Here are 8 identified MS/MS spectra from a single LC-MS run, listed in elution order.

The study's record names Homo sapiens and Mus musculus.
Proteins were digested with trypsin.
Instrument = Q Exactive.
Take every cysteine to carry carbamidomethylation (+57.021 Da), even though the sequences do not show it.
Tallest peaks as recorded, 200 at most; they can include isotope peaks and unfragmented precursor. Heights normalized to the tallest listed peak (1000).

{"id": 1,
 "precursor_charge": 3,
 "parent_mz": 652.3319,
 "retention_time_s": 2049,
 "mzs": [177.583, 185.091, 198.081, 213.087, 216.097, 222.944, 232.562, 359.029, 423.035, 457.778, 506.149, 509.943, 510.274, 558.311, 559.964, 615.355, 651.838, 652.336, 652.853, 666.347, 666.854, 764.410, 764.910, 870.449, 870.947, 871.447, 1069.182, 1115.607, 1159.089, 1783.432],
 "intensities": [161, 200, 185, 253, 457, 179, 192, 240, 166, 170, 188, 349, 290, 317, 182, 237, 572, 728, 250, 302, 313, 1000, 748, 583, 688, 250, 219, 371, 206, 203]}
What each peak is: 185.091 (int PD-CO) | 213.087 (int PD) | 216.097 (b2) | 558.311 (y10 2+) | 615.355 (y5) | 666.347 (y12 2+) | 666.854 (y12 2+ M+1) | 764.410 (y14 2+) | 764.910 (y14 2+ M+1) | 870.449 (y16 2+) | 870.947 (y16 2+ M+1) | 871.447 (y16 2+ M+2) | 1115.607 (y10)
Candidates:
#1 SQPDPVDTPTSSKPQSKR	high, 90%
Chemical formula: C81H135N25O31
Calculated monoisotopic mass: 1953.9756 Da
Bond coverage: 5 of 17
Protein: Proliferation marker protein Ki-67 (MKI67, P46013)
Precursor neutral mass: 1953.974 Da

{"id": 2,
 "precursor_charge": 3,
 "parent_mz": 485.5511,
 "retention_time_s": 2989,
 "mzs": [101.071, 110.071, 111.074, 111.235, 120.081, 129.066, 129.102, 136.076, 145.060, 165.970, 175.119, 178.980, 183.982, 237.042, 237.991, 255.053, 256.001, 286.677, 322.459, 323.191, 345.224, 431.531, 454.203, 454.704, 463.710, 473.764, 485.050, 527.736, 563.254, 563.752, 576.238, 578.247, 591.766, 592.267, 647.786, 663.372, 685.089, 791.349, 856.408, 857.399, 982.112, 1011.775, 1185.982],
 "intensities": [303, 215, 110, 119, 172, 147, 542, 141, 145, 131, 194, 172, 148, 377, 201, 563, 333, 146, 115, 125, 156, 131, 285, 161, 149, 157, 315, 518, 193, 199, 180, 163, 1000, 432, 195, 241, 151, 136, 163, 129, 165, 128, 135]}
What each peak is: 101.071 (imm(Q)) | 120.081 (imm(F)) | 145.060 (b2) | 175.119 (y1) | 454.203 (y8 2+) | 454.704 (y8 2+ M+1) | 527.736 (y9 2+) | 563.254 (y10 2+) | 563.752 (y10 2+ M+1) | 591.766 (y11 2+) | 592.267 (y11 2+ M+1)
Candidates:
#1 SGQGAFGNMCRGGR	high, 90%
Chemical formula: C56H91N23O19S2
Calculated monoisotopic mass: 1453.6303 Da
Bond coverage: 6 of 13
Precursor neutral mass: 1453.631 Da

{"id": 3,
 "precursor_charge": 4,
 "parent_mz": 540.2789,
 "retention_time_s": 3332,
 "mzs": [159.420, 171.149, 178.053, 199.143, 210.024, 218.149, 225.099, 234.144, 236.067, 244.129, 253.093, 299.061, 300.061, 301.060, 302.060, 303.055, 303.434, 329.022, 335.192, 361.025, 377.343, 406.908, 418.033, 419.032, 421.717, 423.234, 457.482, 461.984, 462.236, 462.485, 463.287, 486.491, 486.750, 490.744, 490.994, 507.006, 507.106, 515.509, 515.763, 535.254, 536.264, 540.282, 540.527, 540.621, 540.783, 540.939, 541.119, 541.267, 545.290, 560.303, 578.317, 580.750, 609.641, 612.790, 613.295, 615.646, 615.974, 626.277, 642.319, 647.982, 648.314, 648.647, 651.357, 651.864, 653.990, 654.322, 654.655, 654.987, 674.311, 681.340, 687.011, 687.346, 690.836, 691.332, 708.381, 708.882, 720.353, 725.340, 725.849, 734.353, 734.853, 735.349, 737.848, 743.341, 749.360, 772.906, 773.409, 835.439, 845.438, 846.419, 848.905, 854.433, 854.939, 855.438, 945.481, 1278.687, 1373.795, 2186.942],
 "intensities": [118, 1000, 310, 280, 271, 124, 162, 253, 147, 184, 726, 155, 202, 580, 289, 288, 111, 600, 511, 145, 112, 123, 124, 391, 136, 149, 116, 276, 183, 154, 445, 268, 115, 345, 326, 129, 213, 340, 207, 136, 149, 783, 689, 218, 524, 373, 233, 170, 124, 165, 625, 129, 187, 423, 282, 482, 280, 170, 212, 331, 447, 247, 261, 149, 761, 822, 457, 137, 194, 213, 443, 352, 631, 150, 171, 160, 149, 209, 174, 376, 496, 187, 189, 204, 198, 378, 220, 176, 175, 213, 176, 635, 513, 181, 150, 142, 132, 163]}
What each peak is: 171.149 (a2) | 199.143 (b2) | 225.099 (int DH-CO) | 234.144 (y2) | 244.129 (int DK) | 253.093 (int DH) | 335.192 (y3) | 461.984 (y16 4+) | 462.236 (y16 4+ M+1) | 462.485 (y16 4+ M+2) | 463.287 (y4) | 490.744 (y17 4+) | 490.994 (y17 4+ M+1) | 515.509 (y18 4+) | 515.763 (y18 4+ M+1) | 560.303 (y5-H2O) | 578.317 (y5) | 612.790 (b10 2+) | 613.295 (b10 2+ M+1) | 615.646 (y16 3+) | 642.319 (b17 3+) | 651.357 (y12 2+) | 651.864 (y12 2+ M+1) | 653.990 (y17 3+) | 654.322 (y17 3+ M+1) | 654.655 (y17 3+ M+2) | 654.987 (y17 3+ M+3) | 687.011 (y18 3+) | 687.346 (y18 3+ M+1) | 690.836 (b12 2+) | 691.332 (b12 2+ M+1) | 708.381 (y13 2+) | 708.882 (y13 2+ M+1) | 725.340 (b13-H2O 2+) | 734.353 (b13 2+) | 734.853 (b13 2+ M+1) | 735.349 (b13 2+ M+2) | 743.341 (b6) | 772.906 (y14 2+) | 773.409 (y14 2+ M+1) | 835.439 (y8) | 845.438 (y15-H2O 2+) | 854.433 (y15 2+) | 854.939 (y15 2+ M+1) | 855.438 (y15 2+ M+2)
Candidates:
#1 VVDHYENPRNVGSLDKTSK	very high, 99%
Chemical formula: C92H148N28O32
Calculated monoisotopic mass: 2157.0814 Da
Bond coverage: 15 of 18
Precursor neutral mass: 2157.086 Da

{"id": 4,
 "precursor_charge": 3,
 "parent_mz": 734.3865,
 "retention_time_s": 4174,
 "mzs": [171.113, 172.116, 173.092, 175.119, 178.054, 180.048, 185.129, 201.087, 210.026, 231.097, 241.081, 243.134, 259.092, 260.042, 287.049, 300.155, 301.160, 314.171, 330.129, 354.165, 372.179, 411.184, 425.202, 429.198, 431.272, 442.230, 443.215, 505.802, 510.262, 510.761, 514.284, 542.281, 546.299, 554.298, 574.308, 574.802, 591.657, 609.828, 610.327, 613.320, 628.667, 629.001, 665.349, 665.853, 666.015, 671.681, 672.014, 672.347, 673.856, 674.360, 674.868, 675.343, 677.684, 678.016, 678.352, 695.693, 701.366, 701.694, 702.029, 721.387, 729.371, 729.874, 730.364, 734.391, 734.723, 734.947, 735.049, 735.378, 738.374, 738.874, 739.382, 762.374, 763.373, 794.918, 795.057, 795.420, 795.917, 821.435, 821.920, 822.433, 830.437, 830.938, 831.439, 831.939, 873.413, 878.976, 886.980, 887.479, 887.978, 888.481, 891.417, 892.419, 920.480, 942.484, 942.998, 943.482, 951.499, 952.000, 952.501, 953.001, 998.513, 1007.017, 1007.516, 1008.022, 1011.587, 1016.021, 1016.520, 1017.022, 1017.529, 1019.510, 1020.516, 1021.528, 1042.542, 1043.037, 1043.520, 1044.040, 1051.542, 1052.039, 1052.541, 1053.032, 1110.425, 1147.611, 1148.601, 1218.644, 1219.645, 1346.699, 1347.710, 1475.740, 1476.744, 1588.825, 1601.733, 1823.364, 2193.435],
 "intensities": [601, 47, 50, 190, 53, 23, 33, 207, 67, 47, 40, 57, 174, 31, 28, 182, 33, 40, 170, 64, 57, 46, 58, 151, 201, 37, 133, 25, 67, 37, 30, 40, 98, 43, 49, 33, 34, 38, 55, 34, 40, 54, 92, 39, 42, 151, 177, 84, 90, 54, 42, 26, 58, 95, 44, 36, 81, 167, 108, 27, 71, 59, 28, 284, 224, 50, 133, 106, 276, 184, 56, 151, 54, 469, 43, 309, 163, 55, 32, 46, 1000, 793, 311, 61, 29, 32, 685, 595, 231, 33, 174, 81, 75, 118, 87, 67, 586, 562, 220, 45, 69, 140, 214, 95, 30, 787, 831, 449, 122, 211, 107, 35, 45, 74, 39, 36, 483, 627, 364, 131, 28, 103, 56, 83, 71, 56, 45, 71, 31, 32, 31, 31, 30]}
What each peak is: 171.113 (b2) | 172.116 (b2 M+1) | 173.092 (int AE-CO) | 175.119 (y1) | 185.129 (int LA) | 201.087 (int AE) | 231.097 (int EE-CO) | 241.081 (int EE-H2O) | 243.134 (int EL) | 259.092 (int EE) | 300.155 (b3) | 301.160 (b3 M+1) | 314.171 (int ELA) | 330.129 (int AEE) | 354.165 (int EEL-H2O) | 372.179 (int EEL) | 411.184 (b4-H2O) | 429.198 (b4) | 431.272 (y3) | 442.230 (int ALEQ) | 443.215 (int AEEL) | 510.262 (y8 2+) | 510.761 (y8 2+ M+1) | 514.284 (a5) | 542.281 (b5) | 546.299 (y4) | 574.308 (y9 2+) | 609.828 (y10 2+) | 610.327 (y10 2+ M+1) | 613.320 (b6) | 673.856 (y11 2+) | 674.360 (y11 2+ M+1) | 674.868 (y11 2+ M+2) | 675.343 (y5) | 677.684 (y17 3+) | 678.016 (y17 3+ M+1) | 678.352 (y17 3+ M+2) | 701.366 (y18 3+) | 729.371 (y12-H2O 2+) | 729.874 (y12-H2O 2+ M+1) | 738.374 (y12 2+) | 738.874 (y12 2+ M+1) | 739.382 (y12 2+ M+2) | 762.374 (y6) | 763.373 (y6 M+1) | 794.918 (y13 2+) | 795.420 (y13 2+ M+1) | 795.917 (y13 2+ M+2) | 821.435 (y14-H2O 2+) | 821.920 (y14-NH3 2+) | 830.437 (y14 2+) | 830.938 (y14 2+ M+1) | 831.439 (y14 2+ M+2) | 831.939 (y14 2+ M+3) | 873.413 (y7-H2O) | 886.980 (y15 2+) | 887.479 (y15 2+ M+1) | 887.978 (y15 2+ M+2) | 888.481 (y15 2+ M+3) | 891.417 (y7) | 892.419 (y7 M+1) | 951.499 (y16 2+) | 952.000 (y16 2+ M+1) | 952.501 (y16 2+ M+2) | 953.001 (y16 2+ M+3) | 1007.017 (y17-H2O 2+) | 1007.516 (y17-NH3 2+) | 1008.022 (y17-NH3 2+ M+1) | 1016.021 (y17 2+) | 1016.520 (y17 2+ M+1) | 1017.022 (y17 2+ M+2) | 1017.529 (y17 2+ M+3) | 1019.510 (y8) | 1020.516 (y8 M+1) | 1021.528 (y8 M+2) | 1042.542 (y18-H2O 2+) | 1043.037 (y18-H2O 2+ M+1) | 1051.542 (y18 2+) | 1052.039 (y18 2+ M+1) | 1052.541 (y18 2+ M+2) | 1147.611 (y9) | 1218.644 (y10) | 1219.645 (y10 M+1) | 1346.699 (y11) | 1347.710 (y11 M+1) | 1475.740 (y12) | 1476.744 (y12 M+1) | 1588.825 (y13)
Candidates:
#1 VAEELALEQAKKESEDQKR	very high, 99%
Chemical formula: C92H157N27O35
Calculated monoisotopic mass: 2200.1335 Da
Bond coverage: 17 of 18
Protein: MICOS complex subunit MIC19 (CHCHD3, Q9NX63)
Precursor neutral mass: 2200.138 Da

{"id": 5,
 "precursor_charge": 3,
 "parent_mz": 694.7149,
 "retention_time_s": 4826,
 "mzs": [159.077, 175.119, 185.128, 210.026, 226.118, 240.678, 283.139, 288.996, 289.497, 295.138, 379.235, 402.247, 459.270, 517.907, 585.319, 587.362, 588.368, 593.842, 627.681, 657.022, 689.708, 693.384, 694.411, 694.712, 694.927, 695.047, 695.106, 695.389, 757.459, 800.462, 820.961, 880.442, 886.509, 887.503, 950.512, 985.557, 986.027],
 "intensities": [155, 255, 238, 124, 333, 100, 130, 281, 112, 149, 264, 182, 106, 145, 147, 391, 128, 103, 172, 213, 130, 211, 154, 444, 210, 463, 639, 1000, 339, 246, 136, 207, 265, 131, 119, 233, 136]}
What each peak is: 175.119 (y1) | 185.128 (b2) | 379.235 (y8 2+) | 402.247 (y4) | 587.362 (y6) | 588.368 (y6 M+1) | 657.022 (y19 3+) | 694.712 (p 3+) | 695.047 (p 3+ M+1) | 757.459 (y8) | 820.961 (y16 2+) | 880.442 (b8-NH3) | 886.509 (y9) | 950.512 (b9-H2O)
Candidates:
#1 IAEQQKAQAEVEGLGKGVAR	high, 90%
Chemical formula: C88H152N28O30
Calculated monoisotopic mass: 2081.1229 Da
Bond coverage: 8 of 19
Precursor neutral mass: 2081.123 Da

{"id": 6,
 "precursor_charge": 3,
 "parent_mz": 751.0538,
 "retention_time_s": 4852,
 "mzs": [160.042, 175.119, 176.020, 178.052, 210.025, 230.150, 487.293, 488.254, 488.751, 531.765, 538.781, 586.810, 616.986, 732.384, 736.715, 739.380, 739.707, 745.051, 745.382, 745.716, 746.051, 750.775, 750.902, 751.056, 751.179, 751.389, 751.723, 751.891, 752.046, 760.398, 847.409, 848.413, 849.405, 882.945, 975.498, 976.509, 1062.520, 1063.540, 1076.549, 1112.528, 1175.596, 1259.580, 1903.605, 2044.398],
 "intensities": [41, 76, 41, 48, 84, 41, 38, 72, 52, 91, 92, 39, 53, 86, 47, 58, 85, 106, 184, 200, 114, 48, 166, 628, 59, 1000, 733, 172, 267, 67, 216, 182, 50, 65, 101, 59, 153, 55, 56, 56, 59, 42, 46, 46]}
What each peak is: 175.119 (y1) | 230.150 (int TK) | 487.293 (y4) | 488.254 (y8 2+) | 488.751 (y8 2+ M+1) | 531.765 (b9 2+) | 538.781 (y9 2+) | 586.810 (y10-NH3 2+) | 732.384 (y6) | 745.051 (p-H2O 3+) | 745.382 (p-NH3 3+) | 745.716 (p-NH3 3+ M+1) | 746.051 (p-NH3 3+ M+2) | 751.056 (p 3+) | 751.389 (p 3+ M+1) | 751.723 (p 3+ M+2) | 760.398 (b13 2+) | 847.409 (y7) | 848.413 (y7 M+1) | 882.945 (b15 2+) | 975.498 (y8) | 976.509 (y8 M+1) | 1062.520 (b9) | 1076.549 (y9) | 1175.596 (b10)
Candidates:
#1 EFKRETGVDLTKDNMALQR	high, 90%
Chemical formula: C95H159N29O32S
Calculated monoisotopic mass: 2250.1427 Da
Bond coverage: 7 of 18
Precursor neutral mass: 2250.140 Da

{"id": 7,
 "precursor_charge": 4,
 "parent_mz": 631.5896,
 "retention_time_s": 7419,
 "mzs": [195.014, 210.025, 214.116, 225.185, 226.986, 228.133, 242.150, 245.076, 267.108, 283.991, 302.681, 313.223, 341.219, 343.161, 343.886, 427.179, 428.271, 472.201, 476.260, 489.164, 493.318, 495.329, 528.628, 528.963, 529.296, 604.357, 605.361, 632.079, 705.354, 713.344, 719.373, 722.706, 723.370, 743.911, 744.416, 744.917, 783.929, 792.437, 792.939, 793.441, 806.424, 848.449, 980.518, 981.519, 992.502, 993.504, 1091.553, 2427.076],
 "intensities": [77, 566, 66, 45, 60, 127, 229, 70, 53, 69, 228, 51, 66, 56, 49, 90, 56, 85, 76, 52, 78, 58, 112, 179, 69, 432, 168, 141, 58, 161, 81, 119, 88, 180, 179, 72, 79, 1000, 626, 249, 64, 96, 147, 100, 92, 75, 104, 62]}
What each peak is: 228.133 (int VQ) | 242.150 (b3) | 245.076 (int ED) | 302.681 (y5 2+) | 313.223 (a4) | 341.219 (b4) | 343.161 (int DVQ) | 472.201 (int VQED) | 495.329 (int PGLKV) | 528.628 (y14 3+) | 528.963 (y14 3+ M+1) | 529.296 (y14 3+ M+2) | 604.357 (y5) | 605.361 (y5 M+1) | 713.344 (b7) | 719.373 (y6) | 743.911 (y13 2+) | 744.416 (y13 2+ M+1) | 744.917 (y13 2+ M+2) | 783.929 (y14-NH3 2+) | 792.437 (y14 2+) | 792.939 (y14 2+ M+1) | 793.441 (y14 2+ M+2) | 806.424 (y7) | 992.502 (y8) | 993.504 (y8 M+1) | 1091.553 (y9)
Candidates:
#1 AGIVQEDVQPPGLKVWSDPFGRK	high, 90%
Chemical formula: C115H179N31O33
Calculated monoisotopic mass: 2522.3282 Da
Bond coverage: 10 of 22
Precursor neutral mass: 2522.329 Da

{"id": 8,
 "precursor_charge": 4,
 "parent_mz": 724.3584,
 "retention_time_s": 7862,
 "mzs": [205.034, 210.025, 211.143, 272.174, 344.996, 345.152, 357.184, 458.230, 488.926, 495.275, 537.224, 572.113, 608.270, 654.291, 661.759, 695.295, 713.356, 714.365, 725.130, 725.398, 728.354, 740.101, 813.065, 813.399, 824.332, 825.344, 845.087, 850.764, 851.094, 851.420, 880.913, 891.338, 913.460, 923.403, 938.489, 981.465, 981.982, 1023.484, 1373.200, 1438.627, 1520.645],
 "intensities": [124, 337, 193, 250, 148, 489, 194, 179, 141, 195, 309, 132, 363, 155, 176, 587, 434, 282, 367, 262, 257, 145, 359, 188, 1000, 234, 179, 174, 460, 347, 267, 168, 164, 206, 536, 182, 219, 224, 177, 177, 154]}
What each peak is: 345.152 (b3) | 458.230 (b4) | 537.224 (y4) | 608.270 (y5) | 695.295 (y6) | 813.065 (y22 3+) | 813.399 (y22 3+ M+1) | 824.332 (y7) | 850.764 (y23 3+) | 851.094 (y23 3+ M+1) | 851.420 (y23 3+ M+2) | 923.403 (y8) | 981.465 (y17 2+)
Candidates:
#1 TGWISTSSIWKKPGLEEAVESACAMR	high, 90%
Chemical formula: C126H200N34O40S2
Calculated monoisotopic mass: 2893.4102 Da
Bond coverage: 8 of 25
Protein: Isoleucine--tRNA ligase, mitochondrial (IARS2, Q9NSE4)
Precursor neutral mass: 2893.404 Da